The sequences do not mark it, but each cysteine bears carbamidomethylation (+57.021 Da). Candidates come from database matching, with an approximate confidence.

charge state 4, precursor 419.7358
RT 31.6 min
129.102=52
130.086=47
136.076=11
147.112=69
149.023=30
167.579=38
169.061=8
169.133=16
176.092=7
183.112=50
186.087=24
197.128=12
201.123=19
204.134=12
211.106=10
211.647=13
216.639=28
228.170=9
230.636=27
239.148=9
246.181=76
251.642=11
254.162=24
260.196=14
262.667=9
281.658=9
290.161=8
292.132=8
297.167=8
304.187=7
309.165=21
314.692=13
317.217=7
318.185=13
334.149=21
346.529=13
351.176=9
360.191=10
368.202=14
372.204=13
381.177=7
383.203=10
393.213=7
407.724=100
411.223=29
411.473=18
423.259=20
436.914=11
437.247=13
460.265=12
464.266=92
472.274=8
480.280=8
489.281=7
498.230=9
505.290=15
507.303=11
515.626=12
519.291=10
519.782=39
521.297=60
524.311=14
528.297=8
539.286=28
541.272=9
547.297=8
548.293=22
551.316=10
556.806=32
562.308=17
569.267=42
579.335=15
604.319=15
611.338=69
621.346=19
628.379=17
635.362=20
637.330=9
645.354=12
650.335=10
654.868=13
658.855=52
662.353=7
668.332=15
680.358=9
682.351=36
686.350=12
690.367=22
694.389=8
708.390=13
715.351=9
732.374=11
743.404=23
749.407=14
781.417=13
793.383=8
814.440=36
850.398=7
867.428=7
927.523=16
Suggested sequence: NPRPVGQLADRPEVK 0.99
Molecular formula: C72H122N24O22; Intensity explained: 50%; Cleavages seen: 11 of 14; Stretches of unproven order: P2-R3, P4-V5, P12-E13
Fragment annotation: y1 at 147.112, y2 at 246.181, y4 at 472.274, y5 at 628.379, y5++ at 314.692, y6 at 743.404, y6++ at 372.204, y7 at 814.440, y7++ at 407.724, y8 at 927.523, y8++ at 464.266, y9++ at 528.297, y10++ at 556.806, y12++ at 654.868, y12+++ at 436.914, y14+++ at 521.297, b3 at 368.202, b6 at 621.346, b7 at 749.407, y1-H2O at 129.102, y1-NH3 at 130.086, y2-H2O at 228.170, y9-H2O++ at 519.291, y9-NH3++ at 519.782, y10-NH3++ at 548.293, b3-NH3 at 351.176, b3-NH3++ at 176.092, b5-NH3 at 547.297, b6-NH3 at 604.319, b7-NH3 at 732.374, PV-CO internal at 169.133, GQ internal at 186.087, PV internal at 197.128, PR internal at 254.162, RPE internal at 383.203, DRPE internal at 498.230, PRPVG internal at 507.303, PRPVGQ internal at 635.362, y12+++ iso1 at 437.247

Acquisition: Taxon: Homo sapiens. Precursors were fragmented using HCD.